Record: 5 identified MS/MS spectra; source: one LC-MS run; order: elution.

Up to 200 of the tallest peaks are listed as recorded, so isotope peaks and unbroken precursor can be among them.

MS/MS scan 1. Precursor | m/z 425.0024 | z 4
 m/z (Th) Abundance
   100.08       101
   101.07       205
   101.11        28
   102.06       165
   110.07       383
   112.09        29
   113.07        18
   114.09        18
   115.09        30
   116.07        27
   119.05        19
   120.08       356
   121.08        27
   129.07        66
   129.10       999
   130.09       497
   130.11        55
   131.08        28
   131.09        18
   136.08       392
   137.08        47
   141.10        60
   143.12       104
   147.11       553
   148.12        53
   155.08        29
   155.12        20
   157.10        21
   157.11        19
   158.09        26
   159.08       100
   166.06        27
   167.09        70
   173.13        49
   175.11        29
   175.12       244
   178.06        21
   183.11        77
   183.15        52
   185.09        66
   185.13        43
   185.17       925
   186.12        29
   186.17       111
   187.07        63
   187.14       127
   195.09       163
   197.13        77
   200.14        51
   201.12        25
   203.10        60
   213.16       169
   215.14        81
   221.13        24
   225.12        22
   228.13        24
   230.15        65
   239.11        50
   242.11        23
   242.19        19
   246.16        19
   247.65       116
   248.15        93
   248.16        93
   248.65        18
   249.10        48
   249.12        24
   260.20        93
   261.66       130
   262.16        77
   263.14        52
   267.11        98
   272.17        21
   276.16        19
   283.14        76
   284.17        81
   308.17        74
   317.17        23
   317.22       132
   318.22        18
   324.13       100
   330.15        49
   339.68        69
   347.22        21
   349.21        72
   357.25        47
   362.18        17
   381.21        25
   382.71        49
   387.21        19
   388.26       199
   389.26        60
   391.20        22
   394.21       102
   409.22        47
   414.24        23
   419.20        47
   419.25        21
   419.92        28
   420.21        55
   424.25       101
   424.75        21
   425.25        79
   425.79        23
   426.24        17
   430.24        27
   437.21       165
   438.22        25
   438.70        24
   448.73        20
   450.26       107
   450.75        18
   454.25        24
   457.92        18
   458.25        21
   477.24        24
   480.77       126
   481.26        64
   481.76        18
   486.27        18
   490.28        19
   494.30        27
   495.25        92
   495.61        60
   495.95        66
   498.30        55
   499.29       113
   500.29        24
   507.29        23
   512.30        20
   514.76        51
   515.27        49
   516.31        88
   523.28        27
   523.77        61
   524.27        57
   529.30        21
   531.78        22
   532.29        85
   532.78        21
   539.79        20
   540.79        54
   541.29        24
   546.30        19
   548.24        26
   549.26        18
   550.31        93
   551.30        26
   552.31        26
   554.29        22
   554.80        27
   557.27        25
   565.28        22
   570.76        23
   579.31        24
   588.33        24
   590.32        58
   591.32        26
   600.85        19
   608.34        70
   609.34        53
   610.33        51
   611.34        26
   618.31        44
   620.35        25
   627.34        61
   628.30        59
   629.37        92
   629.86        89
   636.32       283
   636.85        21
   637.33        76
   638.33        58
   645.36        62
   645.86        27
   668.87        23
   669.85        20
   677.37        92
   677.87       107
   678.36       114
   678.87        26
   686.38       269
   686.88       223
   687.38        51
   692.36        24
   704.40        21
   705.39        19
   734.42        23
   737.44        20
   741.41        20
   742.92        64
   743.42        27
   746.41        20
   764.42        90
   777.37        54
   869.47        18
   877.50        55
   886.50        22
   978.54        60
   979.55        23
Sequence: VILVQEAGKQEELIK [0.90]
Bonds covered: 6 of 14 | Taxon: Homo sapiens | Measured neutral mass: 1695.980 Da
Fragment assignments: 129.10 (y1-H2O) | 185.17 (a2) | 147.11 (y1) | 130.09 (y1-NH3) | 686.38 (y12++) | 686.88 (y12++ M+1) | 101.07 (Imm-Q) | 213.16 (b2) | 102.06 (Imm-E) | 187.14 (y3++) | 499.29 (y9-H2O++) | 186.17 (a2 M+1) | 677.87 (y12-NH3++) | 260.20 (y2) | 677.37 (y12-H2O++) | 495.95 (y13+++ M+1) | 742.92 (y13++) | 495.61 (y13+++) | 130.11 (y1-H2O M+1) | 148.12 (y1 M+1) | 687.38 (y12++ M+2) | 101.11 (Imm-K) | 743.42 (y13++ M+1) | 458.25 (y12+++ M+1) | 636.85 (y11++) | 741.41 (y6-H2O) | 242.19 (y2-H2O) | 457.92 (y12+++) | 131.09 (y1-NH3 M+1)

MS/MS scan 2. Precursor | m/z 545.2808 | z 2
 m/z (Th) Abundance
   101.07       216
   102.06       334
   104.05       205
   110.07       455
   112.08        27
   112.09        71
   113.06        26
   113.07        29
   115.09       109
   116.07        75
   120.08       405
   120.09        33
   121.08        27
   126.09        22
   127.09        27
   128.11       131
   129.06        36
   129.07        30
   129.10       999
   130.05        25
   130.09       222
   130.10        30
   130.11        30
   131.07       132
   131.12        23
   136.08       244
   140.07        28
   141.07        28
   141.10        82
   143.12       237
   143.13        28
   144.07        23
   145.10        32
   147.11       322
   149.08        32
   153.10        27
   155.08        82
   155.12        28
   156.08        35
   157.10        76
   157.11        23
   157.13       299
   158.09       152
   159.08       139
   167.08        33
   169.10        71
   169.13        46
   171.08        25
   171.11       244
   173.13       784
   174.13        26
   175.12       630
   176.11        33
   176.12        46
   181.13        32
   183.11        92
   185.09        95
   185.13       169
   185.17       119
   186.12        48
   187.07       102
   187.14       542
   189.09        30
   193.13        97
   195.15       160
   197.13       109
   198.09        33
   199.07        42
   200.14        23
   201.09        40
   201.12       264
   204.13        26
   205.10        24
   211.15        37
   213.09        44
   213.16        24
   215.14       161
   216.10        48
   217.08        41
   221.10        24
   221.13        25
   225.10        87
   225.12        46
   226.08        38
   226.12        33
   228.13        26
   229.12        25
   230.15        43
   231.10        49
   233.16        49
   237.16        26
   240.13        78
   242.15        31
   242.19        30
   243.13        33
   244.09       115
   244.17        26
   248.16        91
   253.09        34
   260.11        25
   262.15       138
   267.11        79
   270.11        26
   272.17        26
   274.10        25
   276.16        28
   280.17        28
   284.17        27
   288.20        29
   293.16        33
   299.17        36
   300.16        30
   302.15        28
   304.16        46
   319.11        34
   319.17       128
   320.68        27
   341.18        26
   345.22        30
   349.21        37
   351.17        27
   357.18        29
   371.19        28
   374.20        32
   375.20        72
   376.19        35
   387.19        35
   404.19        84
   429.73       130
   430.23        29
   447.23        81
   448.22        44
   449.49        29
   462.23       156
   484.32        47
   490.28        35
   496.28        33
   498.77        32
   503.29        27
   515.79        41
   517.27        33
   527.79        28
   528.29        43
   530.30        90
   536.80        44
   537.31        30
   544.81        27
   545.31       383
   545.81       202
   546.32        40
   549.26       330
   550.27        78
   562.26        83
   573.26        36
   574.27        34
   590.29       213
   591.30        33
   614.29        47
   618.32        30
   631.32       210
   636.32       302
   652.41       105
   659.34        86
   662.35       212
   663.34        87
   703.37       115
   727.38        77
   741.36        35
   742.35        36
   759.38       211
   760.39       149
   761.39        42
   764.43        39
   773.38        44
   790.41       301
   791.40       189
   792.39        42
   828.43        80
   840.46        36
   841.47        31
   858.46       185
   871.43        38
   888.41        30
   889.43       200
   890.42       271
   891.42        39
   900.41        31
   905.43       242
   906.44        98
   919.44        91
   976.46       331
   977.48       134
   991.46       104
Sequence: LGESLQSAER [0.99]
Bonds covered: 9 of 9 | Taxon: Homo sapiens | Measured neutral mass: 1088.547 Da
Fragment assignments: 175.12 (y1) | 102.06 (Imm-E) | 976.46 (y9) | 790.41 (y7) | 171.11 (b2) | 143.12 (a2) | 101.07 (Imm-Q) | 590.29 (y5) | 462.23 (y4) | 158.09 (y1-NH3) | 977.48 (y9 M+1) | 703.37 (y6) | 919.44 (y8) | 375.20 (y3) | 112.09 (Imm-R-NH3) | 176.12 (y1 M+1) | 304.16 (y2) | 773.38 (y7-NH3) | 573.26 (y5-NH3) | 387.19 (b4) | 591.30 (y5 M+1) | 300.16 (b3) | 153.10 (b2-H2O) | 157.11 (y1-H2O)
Probable second peptide in the scan: VTMQNLNDR (2+), giving 201.12 (b2) | 404.19 (y3) | 517.27 (y4) | 631.32 (y5) | 759.38 (y6) | 991.46 (y8)

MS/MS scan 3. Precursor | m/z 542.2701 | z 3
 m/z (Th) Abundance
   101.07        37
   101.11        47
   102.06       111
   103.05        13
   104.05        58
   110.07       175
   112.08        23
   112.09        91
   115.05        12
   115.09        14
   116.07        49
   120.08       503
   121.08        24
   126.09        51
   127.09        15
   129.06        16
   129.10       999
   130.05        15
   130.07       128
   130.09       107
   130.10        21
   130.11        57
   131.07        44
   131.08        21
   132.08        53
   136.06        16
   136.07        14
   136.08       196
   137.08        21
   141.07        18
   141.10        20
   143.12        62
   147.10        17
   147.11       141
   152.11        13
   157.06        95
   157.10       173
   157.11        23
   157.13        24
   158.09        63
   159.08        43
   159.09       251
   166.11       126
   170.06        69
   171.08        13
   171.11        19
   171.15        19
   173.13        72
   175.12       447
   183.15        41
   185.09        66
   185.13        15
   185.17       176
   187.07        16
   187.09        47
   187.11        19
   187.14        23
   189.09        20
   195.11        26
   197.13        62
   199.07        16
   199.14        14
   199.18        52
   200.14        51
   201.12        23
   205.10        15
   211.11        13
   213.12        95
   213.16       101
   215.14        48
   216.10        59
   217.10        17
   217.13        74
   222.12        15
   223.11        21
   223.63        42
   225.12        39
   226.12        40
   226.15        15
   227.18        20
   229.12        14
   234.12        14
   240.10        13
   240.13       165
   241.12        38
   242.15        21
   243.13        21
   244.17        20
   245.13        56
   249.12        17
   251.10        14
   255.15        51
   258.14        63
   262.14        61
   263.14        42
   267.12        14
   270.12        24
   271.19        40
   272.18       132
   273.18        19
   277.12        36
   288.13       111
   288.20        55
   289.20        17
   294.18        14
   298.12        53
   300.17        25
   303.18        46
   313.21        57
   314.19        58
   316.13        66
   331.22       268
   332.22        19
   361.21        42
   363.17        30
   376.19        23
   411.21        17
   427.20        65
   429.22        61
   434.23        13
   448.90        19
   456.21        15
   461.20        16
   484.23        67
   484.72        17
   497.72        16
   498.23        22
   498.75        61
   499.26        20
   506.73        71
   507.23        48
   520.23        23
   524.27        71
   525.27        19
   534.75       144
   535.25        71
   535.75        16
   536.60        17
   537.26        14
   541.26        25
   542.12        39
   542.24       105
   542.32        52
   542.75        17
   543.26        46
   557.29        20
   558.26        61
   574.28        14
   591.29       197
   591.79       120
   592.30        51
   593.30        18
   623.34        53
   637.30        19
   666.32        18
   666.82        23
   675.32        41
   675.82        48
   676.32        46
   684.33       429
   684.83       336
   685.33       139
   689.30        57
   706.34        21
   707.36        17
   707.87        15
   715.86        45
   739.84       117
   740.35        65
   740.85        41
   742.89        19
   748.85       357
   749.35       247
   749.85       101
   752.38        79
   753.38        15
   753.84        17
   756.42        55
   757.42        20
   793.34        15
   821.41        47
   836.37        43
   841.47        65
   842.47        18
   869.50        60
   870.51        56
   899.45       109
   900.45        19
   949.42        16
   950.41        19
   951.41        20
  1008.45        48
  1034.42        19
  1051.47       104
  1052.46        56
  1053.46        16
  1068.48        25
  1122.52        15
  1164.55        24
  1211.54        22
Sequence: KEWLTNFMEDRR [0.99]
Bonds covered: 9 of 11 | Measured neutral mass: 1623.788 Da
Fragment assignments: 120.08 (Imm-F) | 175.12 (y1) | 684.33 (y10++) | 748.85 (y11++) | 684.83 (y10++ M+1) | 331.22 (y2) | 159.09 (Imm-W) | 749.35 (y11++ M+1) | 591.29 (y9++) | 240.13 (b2-H2O) | 534.75 (y8++) | 272.18 (int. WL-CO) | 166.11 (y2++) | 591.79 (y9++ M+1) | 739.84 (y11-H2O++) | 288.13 (int. EW-CO) | 102.06 (Imm-E) | 1051.47 (y8-NH3) | 749.85 (y11++ M+2) | 112.09 (Imm-R-NH3) | 535.25 (y8++ M+1) | 484.23 (y7++) | 316.13 (int. EW) | 740.35 (y11-H2O++ M+1) | 427.20 (y6++) | 158.09 (y1-NH3) | 258.14 (b2) | 197.13 (int. LT-H2O) | 558.26 (y4-NH3) | 429.22 (y3-NH3) | 216.10 (int. TN) | 314.19 (y2-NH3) | 104.05 (Imm-M) | 689.30 (y5-NH3) | 313.21 (y2-H2O) | 298.12 (int. EW-H2O) | 592.30 (y9++ M+2) | 675.82 (y10-NH3++) | 215.14 (int. LT) | 101.11 (a1) | 676.32 (y10-NH3++ M+1) | 836.37 (y6-NH3) | 223.63 (y3++) | 740.85 (y11-H2O++ M+2) | 675.32 (y10-H2O++) | 241.12 (b2-NH3) | 300.17 (int. WL) | 1068.48 (y8) | 121.08 (Imm-F M+1) | 1164.55 (y9-NH3) | 187.14 (int. LT-CO) | 157.11 (y1-H2O) | 951.41 (y7-NH3 M+1) | 332.22 (y2 M+1) | 950.41 (y7-NH3) | 273.18 (int. WL-CO M+1) | 217.10 (int. TN M+1) | 536.60 (parent-NH3+++) | 949.42 (y7-H2O)

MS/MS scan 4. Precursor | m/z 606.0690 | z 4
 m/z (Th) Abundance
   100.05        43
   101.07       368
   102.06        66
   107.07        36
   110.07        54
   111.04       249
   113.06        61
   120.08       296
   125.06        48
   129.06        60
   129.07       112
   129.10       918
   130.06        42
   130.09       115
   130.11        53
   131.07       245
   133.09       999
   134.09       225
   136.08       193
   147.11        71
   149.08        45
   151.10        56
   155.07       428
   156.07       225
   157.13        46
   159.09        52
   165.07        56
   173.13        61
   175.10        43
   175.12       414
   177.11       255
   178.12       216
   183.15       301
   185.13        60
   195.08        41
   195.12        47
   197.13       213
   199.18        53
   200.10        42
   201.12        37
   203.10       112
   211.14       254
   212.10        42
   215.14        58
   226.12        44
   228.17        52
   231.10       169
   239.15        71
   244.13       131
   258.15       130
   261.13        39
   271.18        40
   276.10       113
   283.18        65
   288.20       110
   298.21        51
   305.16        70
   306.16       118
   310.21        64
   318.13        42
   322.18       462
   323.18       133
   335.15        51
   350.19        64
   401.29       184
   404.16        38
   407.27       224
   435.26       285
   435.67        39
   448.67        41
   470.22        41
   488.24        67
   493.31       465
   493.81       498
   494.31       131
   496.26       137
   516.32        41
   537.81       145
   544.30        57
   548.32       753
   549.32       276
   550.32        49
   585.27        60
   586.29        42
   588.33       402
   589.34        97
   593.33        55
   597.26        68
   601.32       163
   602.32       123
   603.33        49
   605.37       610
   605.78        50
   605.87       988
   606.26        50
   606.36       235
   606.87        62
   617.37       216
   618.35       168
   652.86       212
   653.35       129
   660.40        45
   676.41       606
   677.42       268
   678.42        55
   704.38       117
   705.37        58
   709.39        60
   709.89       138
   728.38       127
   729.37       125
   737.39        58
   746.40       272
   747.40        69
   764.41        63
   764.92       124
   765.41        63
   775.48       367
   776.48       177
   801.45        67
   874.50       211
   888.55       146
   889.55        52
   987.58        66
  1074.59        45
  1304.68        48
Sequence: KETELQM[+15.9949]QLTESLKETDLLR [0.99]
Bonds covered: 14 of 19 | Taxon: Homo sapiens | Measured neutral mass: 2420.247 Da
Fragment assignments: 175.12 (y1) | 101.07 (Imm-Q) | 746.40 (y6) | 617.37 (y5) | 652.86 (y11++) | 874.50 (y7) | 401.29 (y3) | 601.32 (b5) | 537.81 (y9++) | 258.15 (b2) | 653.35 (y11++ M+1) | 764.92 (y13-NH3++) | 602.32 (b5 M+1) | 288.20 (y2) | 747.40 (y6 M+1) | 488.24 (b4) | 987.58 (y8) | 102.06 (Imm-E) | 764.41 (y13-H2O++) | 709.39 (y12++) | 593.33 (y10-H2O++) | 603.33 (b5 M+2) | 1304.68 (y11) | 516.32 (y4) | 470.22 (b4-H2O) | 271.18 (y2-NH3)

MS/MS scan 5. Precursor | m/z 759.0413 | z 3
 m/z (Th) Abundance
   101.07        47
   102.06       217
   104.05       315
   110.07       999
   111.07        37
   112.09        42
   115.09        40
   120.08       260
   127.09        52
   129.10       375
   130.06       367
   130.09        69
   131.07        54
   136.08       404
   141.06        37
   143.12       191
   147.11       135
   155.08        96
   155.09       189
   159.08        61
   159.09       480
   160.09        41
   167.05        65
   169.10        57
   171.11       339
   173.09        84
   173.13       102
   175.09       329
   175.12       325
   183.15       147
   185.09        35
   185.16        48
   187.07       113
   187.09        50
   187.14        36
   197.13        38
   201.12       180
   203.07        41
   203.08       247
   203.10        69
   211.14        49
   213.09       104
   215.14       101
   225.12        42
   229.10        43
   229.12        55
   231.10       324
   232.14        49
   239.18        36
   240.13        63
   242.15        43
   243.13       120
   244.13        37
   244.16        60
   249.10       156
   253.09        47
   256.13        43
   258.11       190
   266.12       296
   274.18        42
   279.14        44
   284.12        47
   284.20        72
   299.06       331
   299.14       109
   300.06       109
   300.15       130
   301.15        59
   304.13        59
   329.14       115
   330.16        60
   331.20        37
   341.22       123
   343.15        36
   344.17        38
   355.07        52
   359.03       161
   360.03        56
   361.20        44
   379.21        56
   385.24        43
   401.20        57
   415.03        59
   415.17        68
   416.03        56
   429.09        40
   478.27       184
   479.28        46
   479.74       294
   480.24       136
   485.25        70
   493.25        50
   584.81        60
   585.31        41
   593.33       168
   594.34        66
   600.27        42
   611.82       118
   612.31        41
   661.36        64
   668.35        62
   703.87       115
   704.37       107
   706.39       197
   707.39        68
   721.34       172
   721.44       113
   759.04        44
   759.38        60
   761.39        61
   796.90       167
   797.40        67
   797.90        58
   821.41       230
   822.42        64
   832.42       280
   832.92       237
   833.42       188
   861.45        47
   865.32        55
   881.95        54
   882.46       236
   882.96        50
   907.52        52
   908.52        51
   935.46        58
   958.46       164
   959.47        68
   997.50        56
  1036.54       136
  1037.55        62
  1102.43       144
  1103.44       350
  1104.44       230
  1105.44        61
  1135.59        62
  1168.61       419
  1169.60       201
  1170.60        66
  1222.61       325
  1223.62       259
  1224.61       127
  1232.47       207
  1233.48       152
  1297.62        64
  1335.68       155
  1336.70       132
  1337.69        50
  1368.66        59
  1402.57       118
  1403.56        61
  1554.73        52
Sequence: HQLGGPMWAEPIHDLDFVGR [0.99]
Bonds covered: 12 of 19 | Taxon: Homo sapiens | Measured neutral mass: 2274.102 Da
Fragment assignments: 110.07 (Imm-H) | 159.09 (Imm-W) | 1168.61 (y10) | 175.12 (y1) | 104.05 (Imm-M) | 266.12 (b2) | 479.74 (y8++) | 120.08 (Imm-F) | 821.41 (y7) | 102.06 (Imm-E) | 706.39 (y6) | 478.27 (y4) | 721.34 (b7) | 958.46 (y8) | 249.10 (b2-NH3) | 480.24 (y8++ M+1) | 959.47 (y8 M+1) | 822.42 (y7 M+1) | 584.81 (y10++) | 379.21 (b3) | 493.25 (b5) | 232.14 (y2) | 101.07 (Imm-Q) | 479.28 (y4 M+1) | 361.20 (b3-H2O) | 112.09 (Imm-R-NH3) | 585.31 (y10++ M+1) | 160.09 (Imm-W M+1) | 331.20 (y3) | 111.07 (Imm-H M+1)

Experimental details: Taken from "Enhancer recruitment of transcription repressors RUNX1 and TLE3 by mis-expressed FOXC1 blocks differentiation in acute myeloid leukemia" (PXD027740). The sample comes from Homo sapiens. Protein cleavage by trypsin. How were the spectra acquired? On Q Exactive, using HCD.